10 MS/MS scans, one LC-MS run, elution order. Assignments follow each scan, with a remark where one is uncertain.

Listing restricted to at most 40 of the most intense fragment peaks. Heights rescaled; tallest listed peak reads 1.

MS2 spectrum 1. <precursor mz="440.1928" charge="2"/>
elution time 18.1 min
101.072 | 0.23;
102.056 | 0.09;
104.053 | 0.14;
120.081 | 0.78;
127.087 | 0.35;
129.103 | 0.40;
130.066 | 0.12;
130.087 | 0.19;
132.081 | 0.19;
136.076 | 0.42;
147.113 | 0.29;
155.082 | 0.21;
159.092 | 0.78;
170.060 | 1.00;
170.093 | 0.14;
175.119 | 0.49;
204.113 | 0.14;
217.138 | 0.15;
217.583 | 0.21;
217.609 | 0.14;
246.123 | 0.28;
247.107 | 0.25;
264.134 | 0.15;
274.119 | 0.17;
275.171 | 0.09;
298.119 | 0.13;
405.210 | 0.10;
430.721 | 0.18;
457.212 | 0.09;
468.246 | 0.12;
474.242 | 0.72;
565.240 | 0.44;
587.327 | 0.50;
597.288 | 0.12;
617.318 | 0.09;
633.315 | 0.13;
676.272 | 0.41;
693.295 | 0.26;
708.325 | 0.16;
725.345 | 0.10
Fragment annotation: -
ID: unknown

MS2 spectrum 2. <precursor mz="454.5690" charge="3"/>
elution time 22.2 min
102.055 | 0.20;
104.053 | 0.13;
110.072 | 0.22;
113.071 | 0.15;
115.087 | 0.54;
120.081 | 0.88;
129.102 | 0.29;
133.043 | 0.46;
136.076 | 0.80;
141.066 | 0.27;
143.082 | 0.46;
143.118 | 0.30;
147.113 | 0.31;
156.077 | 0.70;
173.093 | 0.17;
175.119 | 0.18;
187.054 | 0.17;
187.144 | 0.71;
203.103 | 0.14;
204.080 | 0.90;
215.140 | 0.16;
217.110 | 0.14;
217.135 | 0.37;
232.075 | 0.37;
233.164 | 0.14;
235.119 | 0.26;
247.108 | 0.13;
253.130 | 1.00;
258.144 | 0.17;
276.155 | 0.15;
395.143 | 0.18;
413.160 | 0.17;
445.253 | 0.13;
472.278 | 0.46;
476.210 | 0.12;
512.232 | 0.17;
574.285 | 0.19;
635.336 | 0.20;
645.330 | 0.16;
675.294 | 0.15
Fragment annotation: -
ID: none found

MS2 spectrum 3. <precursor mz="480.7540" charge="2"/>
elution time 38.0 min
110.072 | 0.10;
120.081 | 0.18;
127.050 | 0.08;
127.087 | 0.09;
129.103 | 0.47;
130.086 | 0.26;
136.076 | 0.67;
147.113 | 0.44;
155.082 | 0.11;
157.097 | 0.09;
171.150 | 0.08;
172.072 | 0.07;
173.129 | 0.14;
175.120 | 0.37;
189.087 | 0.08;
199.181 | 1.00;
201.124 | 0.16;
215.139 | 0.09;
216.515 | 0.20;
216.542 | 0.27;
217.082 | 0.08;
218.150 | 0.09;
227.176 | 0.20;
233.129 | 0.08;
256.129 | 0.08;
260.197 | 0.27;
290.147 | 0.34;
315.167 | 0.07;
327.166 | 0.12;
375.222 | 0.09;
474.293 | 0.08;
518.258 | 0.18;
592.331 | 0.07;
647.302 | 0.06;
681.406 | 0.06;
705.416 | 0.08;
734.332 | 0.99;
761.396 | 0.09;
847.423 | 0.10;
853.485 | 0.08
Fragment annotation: 175.120 y1 +R; 290.147 y2 +D; 518.258 y4 +LD; 647.302 y5 +E; 734.332 y6 +S; 847.423 y7 +I; 227.176 b2 +LI; 199.181 a2
ID: LISELDDR, highly likely
Formula: C40H69N11O16 | Mass error: +1.1 ppm | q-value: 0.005 | Order taken from the database: L5-D6

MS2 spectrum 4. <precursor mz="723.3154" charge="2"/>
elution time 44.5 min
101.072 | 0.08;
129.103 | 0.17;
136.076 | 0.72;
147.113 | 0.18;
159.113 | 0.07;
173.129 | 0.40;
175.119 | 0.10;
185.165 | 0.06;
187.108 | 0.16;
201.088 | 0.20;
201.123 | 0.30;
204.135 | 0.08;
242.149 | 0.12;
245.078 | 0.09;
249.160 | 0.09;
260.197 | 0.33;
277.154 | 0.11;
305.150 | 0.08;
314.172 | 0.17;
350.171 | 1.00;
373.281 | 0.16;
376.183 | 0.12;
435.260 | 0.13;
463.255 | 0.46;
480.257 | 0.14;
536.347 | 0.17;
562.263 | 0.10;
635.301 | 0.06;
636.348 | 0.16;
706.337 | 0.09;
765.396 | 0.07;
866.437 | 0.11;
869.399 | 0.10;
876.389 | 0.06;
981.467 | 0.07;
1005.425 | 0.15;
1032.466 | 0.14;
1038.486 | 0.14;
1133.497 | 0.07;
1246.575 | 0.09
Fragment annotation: -
ID: unknown

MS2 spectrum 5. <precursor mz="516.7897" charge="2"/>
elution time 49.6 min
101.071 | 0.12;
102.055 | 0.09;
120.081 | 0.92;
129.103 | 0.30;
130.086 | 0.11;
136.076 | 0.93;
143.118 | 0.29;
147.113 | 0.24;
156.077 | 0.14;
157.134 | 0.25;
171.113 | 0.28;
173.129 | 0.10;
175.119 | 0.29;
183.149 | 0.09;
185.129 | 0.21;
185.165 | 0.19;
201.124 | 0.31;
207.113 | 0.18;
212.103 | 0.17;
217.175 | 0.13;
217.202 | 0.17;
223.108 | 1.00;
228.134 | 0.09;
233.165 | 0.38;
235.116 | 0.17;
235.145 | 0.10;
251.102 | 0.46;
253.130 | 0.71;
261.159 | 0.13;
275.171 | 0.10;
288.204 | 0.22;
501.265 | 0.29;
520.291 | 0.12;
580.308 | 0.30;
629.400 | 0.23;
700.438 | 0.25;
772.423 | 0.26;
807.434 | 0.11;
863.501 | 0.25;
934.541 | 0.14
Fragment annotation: -
ID: none found

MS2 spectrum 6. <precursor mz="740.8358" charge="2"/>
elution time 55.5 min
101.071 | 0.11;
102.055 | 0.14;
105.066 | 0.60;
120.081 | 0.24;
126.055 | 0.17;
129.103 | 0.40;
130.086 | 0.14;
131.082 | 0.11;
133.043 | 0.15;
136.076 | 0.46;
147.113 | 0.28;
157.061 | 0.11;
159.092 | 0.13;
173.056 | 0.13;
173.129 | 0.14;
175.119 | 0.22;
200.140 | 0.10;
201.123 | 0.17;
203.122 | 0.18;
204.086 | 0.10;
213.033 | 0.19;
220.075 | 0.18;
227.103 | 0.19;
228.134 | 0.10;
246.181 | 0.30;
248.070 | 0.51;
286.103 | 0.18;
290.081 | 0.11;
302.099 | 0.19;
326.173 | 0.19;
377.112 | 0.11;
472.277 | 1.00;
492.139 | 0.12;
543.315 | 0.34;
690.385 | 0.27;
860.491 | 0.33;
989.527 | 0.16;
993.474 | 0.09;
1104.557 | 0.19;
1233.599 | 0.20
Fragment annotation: -
ID: no reliable match

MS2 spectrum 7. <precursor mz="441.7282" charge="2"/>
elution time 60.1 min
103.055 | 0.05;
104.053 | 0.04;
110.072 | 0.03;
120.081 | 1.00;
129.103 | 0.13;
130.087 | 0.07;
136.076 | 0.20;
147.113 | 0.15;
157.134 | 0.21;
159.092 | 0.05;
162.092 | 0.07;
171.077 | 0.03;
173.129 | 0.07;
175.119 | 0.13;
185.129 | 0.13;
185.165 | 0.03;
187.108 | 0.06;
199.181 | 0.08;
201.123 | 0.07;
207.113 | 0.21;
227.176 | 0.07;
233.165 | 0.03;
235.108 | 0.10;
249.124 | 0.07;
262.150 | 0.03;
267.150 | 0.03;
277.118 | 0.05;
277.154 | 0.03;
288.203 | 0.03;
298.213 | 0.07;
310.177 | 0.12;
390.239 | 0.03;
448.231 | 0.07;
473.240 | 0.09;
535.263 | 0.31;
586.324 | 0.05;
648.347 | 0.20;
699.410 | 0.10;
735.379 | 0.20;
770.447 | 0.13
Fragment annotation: 175.119 y1 +R; 262.150 y2 +S; 448.231 y3 +W; 535.263 y4 +S; 648.347 y5 +I; 735.379 y6 +S; 235.108 b2 +FS; 207.113 a2; 173.129 int(SI-CO); 201.123 int(SI); 120.081 Imm-F; 159.092 Imm-W
ID: FSISWSR, highly likely
Formula: C41H59N11O11 | Mass error: +2.6 ppm | Order taken from the database: none

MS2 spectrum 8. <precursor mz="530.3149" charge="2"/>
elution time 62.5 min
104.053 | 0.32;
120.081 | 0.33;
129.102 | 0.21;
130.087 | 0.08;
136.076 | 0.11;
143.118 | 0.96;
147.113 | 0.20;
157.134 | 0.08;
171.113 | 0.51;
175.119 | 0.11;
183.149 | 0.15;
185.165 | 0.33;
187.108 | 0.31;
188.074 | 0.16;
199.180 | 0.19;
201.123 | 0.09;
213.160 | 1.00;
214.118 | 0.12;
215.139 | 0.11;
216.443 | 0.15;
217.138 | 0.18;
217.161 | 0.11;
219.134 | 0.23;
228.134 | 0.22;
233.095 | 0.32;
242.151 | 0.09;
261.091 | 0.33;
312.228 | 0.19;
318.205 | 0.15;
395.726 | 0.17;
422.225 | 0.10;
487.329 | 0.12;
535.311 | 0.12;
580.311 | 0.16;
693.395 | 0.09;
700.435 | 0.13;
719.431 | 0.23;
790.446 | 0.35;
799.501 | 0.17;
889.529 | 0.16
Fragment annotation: 147.113 y1 +K; 580.311 y5; 693.395 y6 +L; 790.446 y7 +P; 395.726 y7^2+; 171.113 b2 +GI; 129.102 y1-H2O; 130.087 y1-NH3; 143.118 a2; 120.081 Imm-F
ID: GIVPLAQSFK, highly likely
Formula: C50H82N12O13 | Mass error: +2.7 ppm | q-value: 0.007 | Order taken from the database: G1-I2, A6-F9

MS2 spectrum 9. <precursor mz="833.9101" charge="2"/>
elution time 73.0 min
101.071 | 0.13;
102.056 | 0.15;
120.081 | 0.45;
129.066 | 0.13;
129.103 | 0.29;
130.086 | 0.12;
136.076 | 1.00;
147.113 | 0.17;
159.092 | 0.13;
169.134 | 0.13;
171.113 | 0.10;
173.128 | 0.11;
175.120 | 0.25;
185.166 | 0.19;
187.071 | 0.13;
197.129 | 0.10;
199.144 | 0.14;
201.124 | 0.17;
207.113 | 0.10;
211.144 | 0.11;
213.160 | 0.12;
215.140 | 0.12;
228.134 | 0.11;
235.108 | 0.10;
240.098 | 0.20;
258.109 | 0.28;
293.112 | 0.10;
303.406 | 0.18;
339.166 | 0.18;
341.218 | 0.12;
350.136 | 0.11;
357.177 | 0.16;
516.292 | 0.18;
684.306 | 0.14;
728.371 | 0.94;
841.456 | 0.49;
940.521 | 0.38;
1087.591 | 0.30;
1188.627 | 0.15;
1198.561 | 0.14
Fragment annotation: -
ID: no reliable match

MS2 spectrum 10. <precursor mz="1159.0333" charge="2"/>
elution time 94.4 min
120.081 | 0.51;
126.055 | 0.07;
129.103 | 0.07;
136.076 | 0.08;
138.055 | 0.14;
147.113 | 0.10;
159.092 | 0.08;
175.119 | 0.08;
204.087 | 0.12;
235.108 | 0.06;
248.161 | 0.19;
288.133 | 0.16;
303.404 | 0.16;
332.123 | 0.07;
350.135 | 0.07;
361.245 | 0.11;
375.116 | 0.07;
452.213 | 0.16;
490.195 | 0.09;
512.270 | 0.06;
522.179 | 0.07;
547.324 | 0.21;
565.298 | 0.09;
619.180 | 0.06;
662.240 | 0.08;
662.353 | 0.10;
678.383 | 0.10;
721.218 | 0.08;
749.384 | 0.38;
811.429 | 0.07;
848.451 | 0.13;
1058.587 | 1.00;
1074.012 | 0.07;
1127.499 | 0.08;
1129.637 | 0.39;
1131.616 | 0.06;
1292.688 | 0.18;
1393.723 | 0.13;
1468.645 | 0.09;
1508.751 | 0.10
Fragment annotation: -
ID: not identified

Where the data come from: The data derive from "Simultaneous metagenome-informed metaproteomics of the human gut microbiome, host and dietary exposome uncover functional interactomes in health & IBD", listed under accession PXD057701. The study covers Homo sapiens and Mus musculus. The digestion used trypsin. The method of fragmentation was HCD.